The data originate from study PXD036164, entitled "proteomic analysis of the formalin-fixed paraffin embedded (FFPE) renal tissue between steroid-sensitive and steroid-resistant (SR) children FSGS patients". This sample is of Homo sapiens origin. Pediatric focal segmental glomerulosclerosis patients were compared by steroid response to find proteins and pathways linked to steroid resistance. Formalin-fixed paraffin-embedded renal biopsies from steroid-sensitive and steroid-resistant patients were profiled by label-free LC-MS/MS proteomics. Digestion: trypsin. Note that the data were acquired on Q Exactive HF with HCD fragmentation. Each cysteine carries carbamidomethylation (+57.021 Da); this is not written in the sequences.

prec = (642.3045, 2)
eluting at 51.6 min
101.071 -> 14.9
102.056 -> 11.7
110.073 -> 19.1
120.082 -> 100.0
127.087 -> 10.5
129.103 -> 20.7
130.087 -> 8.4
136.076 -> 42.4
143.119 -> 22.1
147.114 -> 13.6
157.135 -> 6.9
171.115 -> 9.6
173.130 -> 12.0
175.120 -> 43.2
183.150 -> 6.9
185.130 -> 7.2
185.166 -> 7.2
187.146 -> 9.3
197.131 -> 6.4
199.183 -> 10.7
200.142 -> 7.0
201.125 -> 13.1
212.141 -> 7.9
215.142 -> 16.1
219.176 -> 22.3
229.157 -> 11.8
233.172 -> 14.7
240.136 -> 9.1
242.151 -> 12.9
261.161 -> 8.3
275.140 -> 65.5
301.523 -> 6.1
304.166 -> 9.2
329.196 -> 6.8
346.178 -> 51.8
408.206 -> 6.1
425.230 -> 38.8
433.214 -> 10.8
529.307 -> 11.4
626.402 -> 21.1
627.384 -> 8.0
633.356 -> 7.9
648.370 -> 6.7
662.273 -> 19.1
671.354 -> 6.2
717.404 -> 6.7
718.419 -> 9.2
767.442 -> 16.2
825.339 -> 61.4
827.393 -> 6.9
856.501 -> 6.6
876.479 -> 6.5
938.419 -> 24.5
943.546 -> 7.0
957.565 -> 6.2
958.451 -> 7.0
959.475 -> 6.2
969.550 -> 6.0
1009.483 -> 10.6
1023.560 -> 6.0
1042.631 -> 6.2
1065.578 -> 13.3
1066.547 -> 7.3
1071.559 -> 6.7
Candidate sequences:
- (+27.99)-VFALYNDEER, probability 85%
Modifications: formylation on the N-terminus | Theoretical neutral mass: 1282.5830 Da | Error: +8.9 ppm | Bond coverage: 6 of 9 | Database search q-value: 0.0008 | Protein's organism: Homo sapiens | Measured neutral mass: 1282.594 Da | Order taken from the database: V1-F2, N6-E8
Ions assigned: 102.056 immonium E; 120.082 immonium F; 136.076 immonium Y; 157.135 internal AL-CO; 175.120 y1; 185.130 internal AL; 275.140 b2; 304.166 y2; 346.178 b3; 662.273 y5; 825.339 y6; 938.419 y7